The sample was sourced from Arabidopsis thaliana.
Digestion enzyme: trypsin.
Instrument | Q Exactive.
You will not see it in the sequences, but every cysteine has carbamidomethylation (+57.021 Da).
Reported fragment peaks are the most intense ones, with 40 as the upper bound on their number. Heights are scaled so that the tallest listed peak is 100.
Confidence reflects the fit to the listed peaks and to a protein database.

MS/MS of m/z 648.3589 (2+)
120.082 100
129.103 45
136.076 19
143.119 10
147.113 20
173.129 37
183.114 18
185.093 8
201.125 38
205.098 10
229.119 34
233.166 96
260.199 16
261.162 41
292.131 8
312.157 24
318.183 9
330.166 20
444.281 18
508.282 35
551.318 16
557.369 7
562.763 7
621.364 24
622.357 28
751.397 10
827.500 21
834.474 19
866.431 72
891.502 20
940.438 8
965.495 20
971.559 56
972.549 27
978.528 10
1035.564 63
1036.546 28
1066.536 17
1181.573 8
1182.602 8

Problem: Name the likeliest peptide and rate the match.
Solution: IFGSGGGVITM(+15.99)LK - 0.99

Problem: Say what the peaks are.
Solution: y1 = 147.113, y2 = 260.199, y4 = 508.282, y5 = 621.364, y8 = 834.474, y9 = 891.502, y10 = 978.528, y11 = 1035.564, y12 = 1182.602, b2 = 261.162, b3 = 318.183, y1-H2O = 129.103, y4-CH4SO = 444.281, y5-CH4SO = 557.369, y9-CH4SO = 827.500, y11-CH4SO = 971.559, a2 = 233.166, internal FG = 205.098, internal FGS = 292.131, immonium F = 120.082

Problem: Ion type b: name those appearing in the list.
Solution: b2 and b3.

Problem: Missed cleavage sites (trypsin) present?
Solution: Missed sites: 0.